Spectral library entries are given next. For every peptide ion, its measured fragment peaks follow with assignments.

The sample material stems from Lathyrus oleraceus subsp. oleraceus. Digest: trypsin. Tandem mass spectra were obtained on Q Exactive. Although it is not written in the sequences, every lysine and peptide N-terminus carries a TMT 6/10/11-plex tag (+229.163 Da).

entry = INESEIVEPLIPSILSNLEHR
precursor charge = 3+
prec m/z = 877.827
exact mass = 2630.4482
mass,Height,annotation
120.081,21,
138.055,10,
169.097,9,
175.118,22,y1
183.150,22,internal-PL-CO
185.092,8,internal-PS
211.144,19,internal-PL
230.170,19,tag ion
240.134,11,
253.247,24,
255.253,18,
259.268,11,
298.176,8,internal-IPS
312.177,18,y2
343.254,8,b1
376.275,12,
586.338,10,b3
609.342,14,
673.372,12,b4
699.386,11,
755.380,16,y6
756.518,13,
774.418,15,a5
798.457,8,
802.414,100,b5
868.463,12,y7
887.503,8,a6
915.499,64,b6
1014.567,25,b7
1016.507,19,
1068.581,11,y9
1115.588,9,
1143.610,38,b8
1147.616,8,y10-H2O
1165.633,76,y10
1316.746,11,
1435.821,10,
1463.813,32,
1562.880,32,
1675.969,16,
Confidence in the match: very high

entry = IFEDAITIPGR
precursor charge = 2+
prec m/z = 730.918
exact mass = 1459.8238
mass,Height,annotation
110.072,8,
120.081,24,immonium F
136.076,9,
172.108,7,
175.119,31,y1
199.108,14,
213.087,8,
227.103,13,
230.170,100,tag ion
253.248,69,
255.257,68,
257.262,65,
259.266,63,
301.243,13,
310.140,7,
312.167,24,y3-NH3
315.177,13,
315.259,21,a1
329.193,26,y3
329.238,16,
343.254,19,b1
376.275,18,
474.240,10,
476.307,14,
490.323,8,b2
543.326,11,y5
548.325,9,
727.447,35,y7
734.393,42,b4
746.339,8,
805.430,31,b5
842.471,8,y8
918.519,10,b6
1001.554,14,b7-H2O
1019.560,7,b7
1102.649,10,
1118.580,12,y10
1303.702,24,
1369.811,8,
1460.833,26,precursor
Confidence in the match: very high

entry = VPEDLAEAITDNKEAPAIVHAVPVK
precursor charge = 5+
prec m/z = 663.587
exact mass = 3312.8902
mass,Height,annotation
110.072,23,immonium H
157.133,4,
169.097,7,internal-AP
173.092,4,internal-AE-CO
201.087,12,internal-AE
209.103,11,internal-HA
230.170,28,tag ion
237.134,5,internal-VH
253.250,18,
257.262,16,
259.267,12,
282.181,5,internal-PAI
290.161,7,
301.243,11,a1
308.171,10,internal-VHA
329.238,32,b1
342.129,7,internal-PED
376.275,24,y1
475.344,6,y2
542.350,3,
555.334,9,b3
572.396,92,y3
670.360,100,b4
671.463,21,y4
688.375,4,
742.502,14,y5
783.444,38,b5
817.425,5,
854.481,21,b6
879.560,11,y6
888.461,9,
983.524,11,b7
1001.545,6,
1054.557,6,b8
1056.554,10,
1072.585,3,
1169.636,12,
1268.706,6,
1476.799,3,
1589.880,3,
Confidence in the match: very high

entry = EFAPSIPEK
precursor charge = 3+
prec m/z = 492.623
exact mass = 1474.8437
mass,Height,annotation
120.081,2,immonium F
157.097,2,internal-PS-CO
167.081,7,internal-PS-H2O
173.150,4,
185.092,2,internal-PS
186.153,2,
199.108,13,internal-PE-CO
227.102,4,internal-PE
230.170,36,tag ion
253.248,60,
255.251,43,
257.261,25,
259.268,16,
331.217,15,a1
359.212,51,b1
359.249,2,y1-NH3
376.275,64,y1
458.281,2,
478.286,20,a2
487.307,9,y2-H2O
504.316,2,
505.319,75,y2
506.282,73,b2
515.302,3,
529.319,2,
549.323,21,a3
559.308,2,b3-H2O
576.315,2,
577.318,100,b3
584.360,4,y3-H2O
601.366,2,
602.371,98,y3
630.380,2,
674.370,11,b4
731.389,2,
733.408,22,a5
743.392,37,b5-H2O
761.402,32,b5
846.491,5,
895.497,2,
Confidence in the match: very high